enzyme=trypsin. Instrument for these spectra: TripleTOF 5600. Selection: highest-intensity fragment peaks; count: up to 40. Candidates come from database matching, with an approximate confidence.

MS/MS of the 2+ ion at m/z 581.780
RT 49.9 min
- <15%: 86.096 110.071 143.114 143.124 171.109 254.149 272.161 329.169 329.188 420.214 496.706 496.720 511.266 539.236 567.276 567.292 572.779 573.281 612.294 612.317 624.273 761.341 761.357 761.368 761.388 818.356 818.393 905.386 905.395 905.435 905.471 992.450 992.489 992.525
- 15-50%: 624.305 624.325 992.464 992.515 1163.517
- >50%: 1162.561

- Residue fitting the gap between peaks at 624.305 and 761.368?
  The gap comes to 137.063. The residue that fits is histidine (H), residue mass 137.059.

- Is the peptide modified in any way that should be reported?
  No.

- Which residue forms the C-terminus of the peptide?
  The residue is arginine (R).

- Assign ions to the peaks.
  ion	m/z
y4	420.21
y5 +F	567.29
y6 +G	624.31
y7 +H	761.37
y8 +G	818.39
y9 +S	905.44
y10 +S	992.45
y10^2	496.72
b2 +GL	171.11
b6	539.24
a2	143.11
a6	511.27
precursor-18^2	572.78
precursor-17^2	573.28
precursor	1162.56
imm. L/I	86.10
imm. H	110.07

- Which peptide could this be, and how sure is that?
  GLSSGHGFTSGR [99%]

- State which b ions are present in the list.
  b2 and b6.